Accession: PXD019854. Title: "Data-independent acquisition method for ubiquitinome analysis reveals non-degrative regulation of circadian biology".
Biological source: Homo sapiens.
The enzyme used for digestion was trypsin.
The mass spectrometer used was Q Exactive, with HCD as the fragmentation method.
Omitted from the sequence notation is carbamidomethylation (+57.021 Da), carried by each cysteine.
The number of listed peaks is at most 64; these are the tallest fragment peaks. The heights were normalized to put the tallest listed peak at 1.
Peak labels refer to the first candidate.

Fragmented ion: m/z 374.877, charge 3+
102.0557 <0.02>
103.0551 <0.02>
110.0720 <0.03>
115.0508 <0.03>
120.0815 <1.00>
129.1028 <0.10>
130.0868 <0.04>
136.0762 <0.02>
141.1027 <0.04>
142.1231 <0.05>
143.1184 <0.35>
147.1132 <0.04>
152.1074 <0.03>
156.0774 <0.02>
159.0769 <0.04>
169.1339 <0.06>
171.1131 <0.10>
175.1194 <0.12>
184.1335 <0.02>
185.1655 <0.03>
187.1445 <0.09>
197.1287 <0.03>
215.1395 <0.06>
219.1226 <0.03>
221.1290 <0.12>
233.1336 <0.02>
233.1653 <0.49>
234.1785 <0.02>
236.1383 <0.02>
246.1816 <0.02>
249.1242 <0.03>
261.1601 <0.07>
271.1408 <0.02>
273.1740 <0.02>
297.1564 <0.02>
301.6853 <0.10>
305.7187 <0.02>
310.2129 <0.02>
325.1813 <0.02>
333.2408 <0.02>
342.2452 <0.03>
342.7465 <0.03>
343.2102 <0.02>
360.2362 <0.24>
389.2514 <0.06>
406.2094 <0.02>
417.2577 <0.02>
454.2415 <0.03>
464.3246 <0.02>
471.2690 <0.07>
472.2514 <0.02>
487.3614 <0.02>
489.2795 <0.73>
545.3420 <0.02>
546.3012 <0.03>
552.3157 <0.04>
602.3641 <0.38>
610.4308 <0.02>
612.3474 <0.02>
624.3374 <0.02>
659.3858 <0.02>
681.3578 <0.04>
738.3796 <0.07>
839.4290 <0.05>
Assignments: [(147.11, "y_1+"), (389.25, "y_2+"), (552.32, "y_3+"), (681.36, "y_4+"), (738.38, "y_5+"), (839.43, "y_6+"), (171.11, "b_2+"), (129.10, "y_1-H2O+"), (130.09, "y_1-NH3+"), (143.12, "a_2+"), (102.06, "imm(E)"), (136.08, "imm(Y)")]
Possible identities:
* AVLTGEYK(gg)K [firm, 98%]
Mods: a diglycine remnant of ubiquitin on K8; Formula: C50H83N13O16; Monoisotopic mass: 1121.6081 Da; Backbone bonds with an ion: 7 of 8; Observed mass: 1121.609 Da; Stretches of unproven order: A1-V2